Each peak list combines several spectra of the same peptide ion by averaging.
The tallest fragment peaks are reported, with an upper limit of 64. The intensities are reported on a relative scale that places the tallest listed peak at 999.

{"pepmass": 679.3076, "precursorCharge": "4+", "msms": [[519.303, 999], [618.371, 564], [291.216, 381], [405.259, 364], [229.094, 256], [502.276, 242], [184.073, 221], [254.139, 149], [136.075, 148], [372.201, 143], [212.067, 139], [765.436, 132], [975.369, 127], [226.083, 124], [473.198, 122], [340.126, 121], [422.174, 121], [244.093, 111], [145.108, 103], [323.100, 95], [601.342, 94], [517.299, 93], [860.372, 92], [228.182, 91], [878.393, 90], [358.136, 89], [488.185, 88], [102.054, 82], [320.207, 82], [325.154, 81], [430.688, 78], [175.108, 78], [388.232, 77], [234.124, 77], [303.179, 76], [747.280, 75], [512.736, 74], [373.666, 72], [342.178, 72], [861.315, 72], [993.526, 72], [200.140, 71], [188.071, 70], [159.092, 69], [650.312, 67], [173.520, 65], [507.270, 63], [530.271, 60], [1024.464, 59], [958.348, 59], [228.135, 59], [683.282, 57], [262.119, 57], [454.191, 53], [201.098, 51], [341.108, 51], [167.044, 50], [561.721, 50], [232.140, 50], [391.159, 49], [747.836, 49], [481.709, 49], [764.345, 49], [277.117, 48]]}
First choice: [iTRAQ4plex]-SAS[Phospho]YNNNFENNLENNFVNNK[iTRAQ4plex]
Estimated probability: 95%
Mods: an iTRAQ 4-plex tag on the N-terminus, phosphorylation on S3 and an iTRAQ 4-plex tag on K20; Formula: C107[13C]6H169N32[15N]2O42P; Monoisotopic mass: 2713.2013 Da; Source protein: Putative histone-lysine N-methyltransferase 1 (SET1, C6KTD2); Protein positions: 3399-3418; Species: Plasmodium falciparum; Order not shown by the fragments: S3-N5, F8-E13
Assigned peaks: 291.216: y1 | 405.259: y2 | 519.303: y3 | 618.371: y4 | 765.436: y5 | 993.526: y7 | 232.140: b1 | 303.179: b2 | 747.280: b5 | 975.369: b7 | 388.232: y2-NH3 | 502.276: y3-NH3 | 601.342: y4-NH3 | 372.201: b3-H3PO4 | 958.348: b7-NH3 | 1024.464: b8-H3PO4 | 200.140: NL-CO internal | 201.098: NN-CO internal | 226.083: EN-H2O internal | 228.135: NL internal | 229.094: NN internal | 234.124: NF-CO internal | 244.093: EN internal | 262.119: NF internal | 277.117: FE internal | 340.126: ENN-H2O internal | 342.178: NNL internal | 358.136: ENN internal | 391.159: NFE internal | 102.054: Imm-E | 136.075: Imm-Y | 145.108: intact tag

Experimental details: The sample originates from Plasmodium falciparum. The data were collected using HCD fragmentation.